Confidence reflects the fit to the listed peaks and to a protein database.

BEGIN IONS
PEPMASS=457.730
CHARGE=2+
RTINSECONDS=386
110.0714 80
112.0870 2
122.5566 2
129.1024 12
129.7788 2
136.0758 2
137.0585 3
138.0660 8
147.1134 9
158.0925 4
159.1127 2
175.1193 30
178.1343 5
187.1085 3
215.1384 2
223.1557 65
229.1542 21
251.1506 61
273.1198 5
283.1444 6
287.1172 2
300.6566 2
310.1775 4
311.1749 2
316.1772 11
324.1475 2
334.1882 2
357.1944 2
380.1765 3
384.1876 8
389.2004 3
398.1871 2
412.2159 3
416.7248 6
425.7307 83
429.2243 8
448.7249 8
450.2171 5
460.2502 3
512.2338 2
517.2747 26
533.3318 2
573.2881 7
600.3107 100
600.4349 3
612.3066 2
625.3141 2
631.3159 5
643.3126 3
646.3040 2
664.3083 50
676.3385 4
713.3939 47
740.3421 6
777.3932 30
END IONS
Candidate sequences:
* HLM(ox)GGLDR - 99%
Mods: oxidation on M3 | Calculated mass: 913.4440 Da | Cleavages seen: 7 of 7 | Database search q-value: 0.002 | Measured neutral mass: 913.445 Da | Peptide ends: one end was not made by the enzyme | Order taken from the database: none
Peak labels: 175.1193 -> y1, 460.2502 -> y4, 517.2747 -> y5, 664.3083 -> y6, 777.3932 -> y7, 389.2004 -> y7(2+), 251.1506 -> b2, 398.1871 -> b3, 512.2338 -> b5, 625.3141 -> b6, 740.3421 -> b7, 158.0925 -> y1-NH3, 273.1198 -> y2-NH3, 600.3107 -> y6-CH4SO, 646.3040 -> y6-H2O, 324.1475 -> y6-NH3(2+), 713.3939 -> y7-CH4SO, 334.1882 -> b3-CH4SO, 380.1765 -> b3-H2O, 676.3385 -> b7-CH4SO, 223.1557 -> a2, 425.7307 -> prec-CH4SO(2+), 448.7249 -> prec-H2O(2+), 110.0714 -> imm. H, 112.0870 -> imm. R-NH3

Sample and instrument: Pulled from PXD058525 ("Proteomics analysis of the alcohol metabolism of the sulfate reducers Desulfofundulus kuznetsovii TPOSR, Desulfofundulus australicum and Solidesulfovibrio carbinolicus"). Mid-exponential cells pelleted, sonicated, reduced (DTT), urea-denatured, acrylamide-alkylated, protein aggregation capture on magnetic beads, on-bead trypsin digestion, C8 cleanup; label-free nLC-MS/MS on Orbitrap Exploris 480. Sample details: organism: Desulfofundulus kuznetsovii; strain: TPOSR; material: cells; genotype: wild type; treatment: electron donor: lactate (control); dose: 20 mM; time: mid-exponential phase; setting: 55 °C. The digestion used trypsin. The measurements used Orbitrap Exploris 480 as the mass spectrometer and HCD for fragmentation.